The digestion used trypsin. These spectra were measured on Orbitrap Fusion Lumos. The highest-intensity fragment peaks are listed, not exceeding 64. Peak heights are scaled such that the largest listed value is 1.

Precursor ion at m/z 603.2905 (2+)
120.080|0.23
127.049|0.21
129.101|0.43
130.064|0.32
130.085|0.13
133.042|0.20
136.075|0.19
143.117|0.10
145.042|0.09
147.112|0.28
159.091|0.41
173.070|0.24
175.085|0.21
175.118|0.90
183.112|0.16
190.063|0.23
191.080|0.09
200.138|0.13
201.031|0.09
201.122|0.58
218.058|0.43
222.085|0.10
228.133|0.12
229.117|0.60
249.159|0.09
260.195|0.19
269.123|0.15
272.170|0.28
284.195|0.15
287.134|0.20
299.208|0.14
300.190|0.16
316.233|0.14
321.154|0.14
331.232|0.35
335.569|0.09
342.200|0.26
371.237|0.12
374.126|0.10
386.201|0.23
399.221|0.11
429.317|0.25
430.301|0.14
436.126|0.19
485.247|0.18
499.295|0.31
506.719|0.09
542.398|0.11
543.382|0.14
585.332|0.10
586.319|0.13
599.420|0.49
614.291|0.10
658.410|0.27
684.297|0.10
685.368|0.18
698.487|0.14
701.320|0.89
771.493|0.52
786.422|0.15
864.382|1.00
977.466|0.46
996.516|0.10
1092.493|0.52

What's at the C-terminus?
It is arginine (R).

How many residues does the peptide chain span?
Residues: 9.

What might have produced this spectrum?
IDIYSEFYR
Conf.: 99%

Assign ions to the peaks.
imm(F) 120.080
imm(Y) 136.075
y_1 175.118
a_2 201.122
b_2 229.117
y_2-NH3 321.154
b_3 342.200
y_3 485.247
y_4 614.291
y_5-NH3 684.297
y_5 701.320
y_6 864.382
y_7 977.466
y_8 1092.493